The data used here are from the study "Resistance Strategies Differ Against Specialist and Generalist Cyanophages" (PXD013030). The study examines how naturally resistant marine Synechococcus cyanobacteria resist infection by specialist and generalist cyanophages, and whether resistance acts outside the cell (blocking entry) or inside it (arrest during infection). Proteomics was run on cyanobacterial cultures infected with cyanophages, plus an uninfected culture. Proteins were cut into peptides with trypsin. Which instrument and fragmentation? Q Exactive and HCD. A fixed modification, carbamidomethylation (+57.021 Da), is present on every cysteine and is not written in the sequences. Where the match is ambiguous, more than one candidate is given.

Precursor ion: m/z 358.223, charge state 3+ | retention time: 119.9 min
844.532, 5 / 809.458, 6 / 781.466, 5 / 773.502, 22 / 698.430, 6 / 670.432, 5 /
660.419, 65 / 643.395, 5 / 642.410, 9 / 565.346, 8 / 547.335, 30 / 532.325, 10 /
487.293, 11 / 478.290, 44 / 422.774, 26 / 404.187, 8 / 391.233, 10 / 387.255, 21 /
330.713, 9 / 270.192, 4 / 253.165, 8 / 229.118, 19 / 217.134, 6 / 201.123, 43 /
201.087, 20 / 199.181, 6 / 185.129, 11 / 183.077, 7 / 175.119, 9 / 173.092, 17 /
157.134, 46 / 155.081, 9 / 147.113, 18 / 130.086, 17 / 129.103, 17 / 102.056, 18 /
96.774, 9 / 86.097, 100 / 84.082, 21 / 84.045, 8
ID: VEAIIRPFK
Estimated confidence: confident
Formula: C51H85N13O12; Theoretical neutral mass: 1071.6441 Da; Matched intensity: 86%; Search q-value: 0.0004; Residues the ladder does not order: P7-F8
Peak identities:
ion	m/z
immonium E-H2O	84.045
immonium K-NH3	84.082
immonium L/I	86.097
immonium E	102.056
y1-H2O	129.103
y1-NH3	130.086
y1	147.113
int. AI-CO	157.134
int. EA-CO	173.092
int. EA-H2O	183.077
int. AI	185.129
int. EA	201.087
a2	201.123
b2	229.118
int. IR	270.192
y5++	330.713
y6++	387.255
y3	391.233
y7++	422.774
y8-H2O++	478.290
y8++	487.293
y4	547.335
y5-NH3	643.395
y5	660.419
y6	773.502
y7	844.532